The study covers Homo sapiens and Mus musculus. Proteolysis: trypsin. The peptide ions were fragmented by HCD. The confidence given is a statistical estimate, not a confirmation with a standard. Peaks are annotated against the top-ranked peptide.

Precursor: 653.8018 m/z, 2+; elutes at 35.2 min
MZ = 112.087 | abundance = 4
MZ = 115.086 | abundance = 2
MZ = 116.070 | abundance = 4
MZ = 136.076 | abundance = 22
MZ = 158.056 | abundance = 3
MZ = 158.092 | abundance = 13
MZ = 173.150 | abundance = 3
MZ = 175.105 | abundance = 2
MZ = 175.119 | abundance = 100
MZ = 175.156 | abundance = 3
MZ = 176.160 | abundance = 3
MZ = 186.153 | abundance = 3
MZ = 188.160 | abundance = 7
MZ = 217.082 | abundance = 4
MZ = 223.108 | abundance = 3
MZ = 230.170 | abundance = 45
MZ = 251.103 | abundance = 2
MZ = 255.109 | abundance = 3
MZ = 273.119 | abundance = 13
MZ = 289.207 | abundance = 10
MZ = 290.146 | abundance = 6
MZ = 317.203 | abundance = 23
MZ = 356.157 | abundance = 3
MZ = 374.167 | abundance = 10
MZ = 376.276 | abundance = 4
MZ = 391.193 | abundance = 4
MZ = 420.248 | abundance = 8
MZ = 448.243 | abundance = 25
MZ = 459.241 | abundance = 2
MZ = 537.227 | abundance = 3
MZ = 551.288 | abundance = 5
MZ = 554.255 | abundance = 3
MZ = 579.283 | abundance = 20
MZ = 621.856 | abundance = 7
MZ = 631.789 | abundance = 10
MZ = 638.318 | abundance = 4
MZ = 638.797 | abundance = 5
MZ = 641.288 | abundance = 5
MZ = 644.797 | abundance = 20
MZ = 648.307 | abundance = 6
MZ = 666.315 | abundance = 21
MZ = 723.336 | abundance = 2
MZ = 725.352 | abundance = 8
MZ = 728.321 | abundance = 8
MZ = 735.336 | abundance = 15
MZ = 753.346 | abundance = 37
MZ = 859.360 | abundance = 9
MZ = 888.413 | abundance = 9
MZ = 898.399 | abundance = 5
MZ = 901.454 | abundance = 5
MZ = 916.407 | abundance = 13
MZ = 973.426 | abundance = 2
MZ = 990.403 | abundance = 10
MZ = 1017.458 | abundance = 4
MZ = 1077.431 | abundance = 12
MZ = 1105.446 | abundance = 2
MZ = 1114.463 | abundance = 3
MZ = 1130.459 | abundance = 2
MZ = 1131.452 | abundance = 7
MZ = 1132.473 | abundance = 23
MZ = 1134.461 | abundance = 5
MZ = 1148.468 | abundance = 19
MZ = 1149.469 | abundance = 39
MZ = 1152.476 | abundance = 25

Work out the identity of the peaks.
175.12: y1
290.15: y2
391.19: y3
554.26: y4
641.29: y5
728.32: y6
859.36: y7
990.40: y8
317.20: b1
448.24: b2
579.28: b3
666.32: b4
753.35: b5
916.41: b6
1017.46: b7
158.09: y1-NH3
273.12: y2-NH3
374.17: y3-NH3
537.23: y4-NH3
648.31: b4-H2O
735.34: b5-H2O
898.40: b6-H2O
289.21: a1
420.25: a2
551.29: a3
638.32: a4
725.35: a5
888.41: a6
644.80: parent-H2O++
217.08: int(TD)
223.11: int(SY-CO)
251.10: int(SY)
112.09: imm. R-NH3
136.08: imm. Y
230.17: tag ion

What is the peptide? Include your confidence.
[+229.1629]-SMMSSYTDR (near certain, 99%)

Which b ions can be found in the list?
b1, b2, b3, b4, b5, b6 and b7.